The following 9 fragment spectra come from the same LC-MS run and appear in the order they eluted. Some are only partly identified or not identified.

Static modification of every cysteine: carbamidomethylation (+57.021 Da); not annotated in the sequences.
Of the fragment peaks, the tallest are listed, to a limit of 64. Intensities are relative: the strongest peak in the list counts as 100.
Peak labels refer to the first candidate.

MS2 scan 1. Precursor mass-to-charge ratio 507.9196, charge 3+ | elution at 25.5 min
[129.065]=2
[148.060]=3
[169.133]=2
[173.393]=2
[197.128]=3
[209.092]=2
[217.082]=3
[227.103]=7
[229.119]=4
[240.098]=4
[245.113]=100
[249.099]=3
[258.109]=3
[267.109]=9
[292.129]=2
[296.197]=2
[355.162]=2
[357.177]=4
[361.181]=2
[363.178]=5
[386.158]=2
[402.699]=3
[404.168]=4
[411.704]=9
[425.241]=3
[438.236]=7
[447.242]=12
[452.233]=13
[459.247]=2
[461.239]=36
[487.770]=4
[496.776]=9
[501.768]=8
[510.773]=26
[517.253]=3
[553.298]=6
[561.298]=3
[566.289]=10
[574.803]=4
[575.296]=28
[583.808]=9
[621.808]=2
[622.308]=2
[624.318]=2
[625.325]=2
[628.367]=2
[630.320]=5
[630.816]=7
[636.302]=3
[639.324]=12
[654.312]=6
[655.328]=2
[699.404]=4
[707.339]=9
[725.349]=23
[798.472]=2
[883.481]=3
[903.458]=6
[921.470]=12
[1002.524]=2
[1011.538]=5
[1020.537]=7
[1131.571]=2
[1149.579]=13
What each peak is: y1 +E 148.060, y2 +P 245.113, b2 +EH 267.109, b3 +H 404.168, b4 +L 517.253, b5 +H 654.312, b6 +A 725.349, b6++ 363.178, b7++ +P 411.704, b8 +V 921.470, b8++ 461.239, b9 +V 1020.537, b9++ 510.773, b10 +E 1149.579, b10++ 575.296, b11++ +Q 639.324, y2-H2O 227.103, y3-H2O 355.162, b2-H2O 249.099, b3-H2O 386.158, b5-H2O 636.302, b6-H2O 707.339, b7-H2O++ 402.699, b8-H2O 903.458, b8-H2O++ 452.233, b9-H2O 1002.524, b9-H2O++ 501.768, b10-H2O 1131.571, b10-H2O++ 566.289, b11-H2O++ 630.320, b11-NH3++ 630.816, int PV-CO 169.133, int PV 197.128, int VE 229.119, int EQ-H2O 240.098, int EQ 258.109, int PVV 296.197, int VEQ 357.177, int PVVE 425.241, int HLHA 459.247, int PVVEQ 553.298
Hits:
#1 EHHLHAPVVEQPE (99%)
Formula: C67H100N20O21; Explained intensity: 82%; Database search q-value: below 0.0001; Taxon: Ferrimicrobium acidiphilum

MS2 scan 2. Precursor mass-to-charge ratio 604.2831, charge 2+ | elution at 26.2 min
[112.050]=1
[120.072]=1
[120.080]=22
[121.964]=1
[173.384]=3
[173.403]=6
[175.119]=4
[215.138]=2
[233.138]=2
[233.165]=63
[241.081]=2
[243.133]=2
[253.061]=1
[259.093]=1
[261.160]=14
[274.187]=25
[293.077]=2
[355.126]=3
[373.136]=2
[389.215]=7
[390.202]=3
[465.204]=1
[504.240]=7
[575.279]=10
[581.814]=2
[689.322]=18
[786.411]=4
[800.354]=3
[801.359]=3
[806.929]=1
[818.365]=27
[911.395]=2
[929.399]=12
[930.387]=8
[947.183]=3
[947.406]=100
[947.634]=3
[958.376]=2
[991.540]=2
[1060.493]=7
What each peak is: y1 +R 175.119, y2 +V 274.187, y3 +D 389.215, y4 +D 504.240, y5 +A 575.279, y6 +N 689.322, y7 +E 818.365, y8 +Q(deam) 947.406, y9 +I 1060.493, b2 +FI 261.160, b3 +Q(deam) 390.202, y7-H2O 800.354, y8-H2O 929.399, y8-NH3 930.387, y8-H2O++ 465.204, a2 233.165, int IQ(deam)-CO 215.138, int Q(deam)E-H2O 241.081, int IQ(deam) 243.133, int Q(deam)E 259.093, int Q(deam)EN-H2O 355.126, int Q(deam)EN 373.136, imm(F) 120.080
Hits:
#1 FIQ(deam)ENADDVR (99%)
Formula: C51H78N14O20; Explained intensity: 90%; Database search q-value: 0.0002; Taxon: Ferrimicrobium acidiphilum

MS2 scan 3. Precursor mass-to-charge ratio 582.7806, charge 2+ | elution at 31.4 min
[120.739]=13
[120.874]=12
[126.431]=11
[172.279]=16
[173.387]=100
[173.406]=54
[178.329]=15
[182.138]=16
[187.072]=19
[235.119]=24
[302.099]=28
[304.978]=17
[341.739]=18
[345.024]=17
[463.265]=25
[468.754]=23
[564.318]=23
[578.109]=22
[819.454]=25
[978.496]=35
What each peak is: y4 463.265, y5 +T 564.318, y9 978.496, b2 +AD 187.072, b3 +D 302.099
Hits:
#1 ADDGELTPHPL (85%)
Formula: C50H77N13O19; Explained intensity: 25%; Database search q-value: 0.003; Taxon: Ferrimicrobium acidiphilum

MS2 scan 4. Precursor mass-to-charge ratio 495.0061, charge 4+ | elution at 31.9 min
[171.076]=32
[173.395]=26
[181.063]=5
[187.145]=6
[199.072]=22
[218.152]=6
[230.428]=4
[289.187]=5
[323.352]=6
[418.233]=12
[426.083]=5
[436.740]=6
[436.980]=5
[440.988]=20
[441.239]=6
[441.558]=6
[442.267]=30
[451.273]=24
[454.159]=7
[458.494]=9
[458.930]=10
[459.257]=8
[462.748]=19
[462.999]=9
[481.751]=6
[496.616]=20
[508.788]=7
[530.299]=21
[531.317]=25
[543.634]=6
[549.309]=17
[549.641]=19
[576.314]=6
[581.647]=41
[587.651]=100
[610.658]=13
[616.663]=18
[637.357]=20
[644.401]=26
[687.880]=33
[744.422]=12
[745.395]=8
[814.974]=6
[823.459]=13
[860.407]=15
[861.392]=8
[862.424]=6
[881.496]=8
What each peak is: y2 +AK 218.152, y3 +A 289.187, y4 +E 418.233, y5 +L 531.317, y6 +L 644.401, y8++ +EK 451.273, y9++ +D 508.788, y11++ +KE 637.357, y12++ +T 687.880, y13++ +L 744.422, y13+++ 496.616, y14+++ +T 530.299, y15++ +G 823.459, y15+++ 549.309, y16+++ +N(deam) 587.651, y16++++ 440.988, y17+++ +S 616.663, y17++++ 462.748, y8-H2O++ 442.267, b2-H2O 199.072, y16++++ iso1 441.239, y17++++ iso1 462.999, y15+++ iso1 549.641
Hits:
#1 ESN(deam)GTLTKEDEKLLEAAK (90%)
Formula: C83H141N21O34; Explained intensity: 65%; Taxon: Ferrimicrobium acidiphilum

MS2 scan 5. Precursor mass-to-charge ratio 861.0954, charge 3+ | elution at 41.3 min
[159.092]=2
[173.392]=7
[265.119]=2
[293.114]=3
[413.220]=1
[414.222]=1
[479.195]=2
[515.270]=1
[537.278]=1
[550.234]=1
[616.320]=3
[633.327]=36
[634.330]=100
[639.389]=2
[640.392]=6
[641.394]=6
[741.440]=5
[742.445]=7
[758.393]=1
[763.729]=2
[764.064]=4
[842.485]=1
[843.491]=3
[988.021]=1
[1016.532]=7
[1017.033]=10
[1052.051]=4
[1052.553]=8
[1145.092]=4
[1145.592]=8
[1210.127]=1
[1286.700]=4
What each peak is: y13 1286.700, y19++ 988.021, y20++ +G 1016.532, y21++ +A 1052.051, y22++ +W 1145.092, y22+++ 763.729, b2 +YE 293.114, b3 +W 479.195, b4 +A 550.234, a2 265.119, imm(W) 159.092, y22+++ iso1 764.064, y20++ iso1 1017.033, y21++ iso1 1052.553, y22++ iso1 1145.592
Hits:
#1 YEWAGGYAFHLPTVADAGKIEASK (60%)

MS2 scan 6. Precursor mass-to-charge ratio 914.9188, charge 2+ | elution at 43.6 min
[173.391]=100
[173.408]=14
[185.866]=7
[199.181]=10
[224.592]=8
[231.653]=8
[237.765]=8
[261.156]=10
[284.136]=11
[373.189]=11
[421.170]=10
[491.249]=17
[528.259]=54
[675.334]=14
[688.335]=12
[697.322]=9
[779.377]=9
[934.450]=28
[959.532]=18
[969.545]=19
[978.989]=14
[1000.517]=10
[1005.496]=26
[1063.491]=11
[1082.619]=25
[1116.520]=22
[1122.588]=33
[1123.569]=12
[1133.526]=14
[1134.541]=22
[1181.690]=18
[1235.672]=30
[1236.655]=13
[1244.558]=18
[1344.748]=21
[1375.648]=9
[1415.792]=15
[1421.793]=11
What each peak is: y3 +GAH 284.136, y5 +PF 528.259, y6 +F 675.334, y9 +SAT 934.450, y10 +A 1005.496, y11 +Q 1133.526, b4 421.170, y11-NH3 1116.520, y12-NH3 1244.558, int PFGA 373.189
Hits:
#1 ASFDFQQASATFPFGAH (90%)
Formula: C85H113N21O25; Explained intensity: 30%; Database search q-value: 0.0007; Taxon: Ferrimicrobium acidiphilum

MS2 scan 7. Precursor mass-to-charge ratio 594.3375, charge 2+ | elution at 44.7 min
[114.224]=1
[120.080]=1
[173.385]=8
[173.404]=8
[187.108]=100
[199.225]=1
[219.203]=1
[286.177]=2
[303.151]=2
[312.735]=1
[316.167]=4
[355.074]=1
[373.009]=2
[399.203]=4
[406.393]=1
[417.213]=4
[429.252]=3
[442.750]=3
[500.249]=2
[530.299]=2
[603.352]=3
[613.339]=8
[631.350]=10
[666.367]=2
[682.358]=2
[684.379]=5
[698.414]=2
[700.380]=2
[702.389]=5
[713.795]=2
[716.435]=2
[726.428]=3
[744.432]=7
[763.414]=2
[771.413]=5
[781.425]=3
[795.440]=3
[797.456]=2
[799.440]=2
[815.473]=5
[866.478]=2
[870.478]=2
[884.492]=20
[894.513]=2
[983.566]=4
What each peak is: y2 +PA 187.108, y3 +V 286.177, b4 429.252, b5 +T 530.299, b6 +T 631.350, b7 +L 744.432, b8 +A 815.473, b6-H2O 613.339, b7-H2O 726.428, b8-H2O 797.456, b9-H2O 884.492, b10-H2O 983.566, a6 603.352, a7 716.435, int PFA 316.167, int PFAT 417.213, imm(F) 120.080
Hits:
#1 LPFATTLASVPA (99%)
Formula: C56H90N12O16; Explained intensity: 71%; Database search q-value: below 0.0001; Taxon: Ferrimicrobium acidiphilum

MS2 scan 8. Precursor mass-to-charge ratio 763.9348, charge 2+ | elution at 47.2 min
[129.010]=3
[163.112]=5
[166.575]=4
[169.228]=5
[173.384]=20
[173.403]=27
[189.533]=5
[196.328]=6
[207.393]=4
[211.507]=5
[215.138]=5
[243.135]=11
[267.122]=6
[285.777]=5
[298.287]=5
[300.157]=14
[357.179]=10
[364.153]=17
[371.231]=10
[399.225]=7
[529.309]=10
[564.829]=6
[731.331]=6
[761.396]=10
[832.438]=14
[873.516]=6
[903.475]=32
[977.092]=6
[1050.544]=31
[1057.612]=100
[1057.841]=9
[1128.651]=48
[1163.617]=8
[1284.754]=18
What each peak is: y9 1057.612, y9++ 529.309, y10 +A 1128.651, y10++ 564.829, y12 +GV 1284.754, b2 +IE 243.135, b3 +G 300.157, b4 +V 399.225, a2 215.138, a4 371.231, int EGVA 357.179
Hits:
#1 IEGVAPSN(deam)MLILIR (75%)

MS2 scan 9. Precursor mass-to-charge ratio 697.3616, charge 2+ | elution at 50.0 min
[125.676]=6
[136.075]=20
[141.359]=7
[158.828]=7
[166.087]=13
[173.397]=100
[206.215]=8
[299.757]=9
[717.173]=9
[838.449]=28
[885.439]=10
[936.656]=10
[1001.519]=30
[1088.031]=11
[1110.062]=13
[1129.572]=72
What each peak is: y1 +F 166.087, b9 838.449, b10 +Y 1001.519, b12 +AG 1129.572, imm(Y) 136.075
Hits:
#1 LPFPPAASGYAGVF (80%)

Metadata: Taxon: Ferrimicrobium acidiphilum DSM 19497. Experimental condition: run type: fraction series; strain: DSM 19497; material: cells; fraction: basic reverse phase fraction 02. Proteins were proteolysed with trypsin. Peptides were fragmented with HCD and the spectra were recorded on Orbitrap Fusion.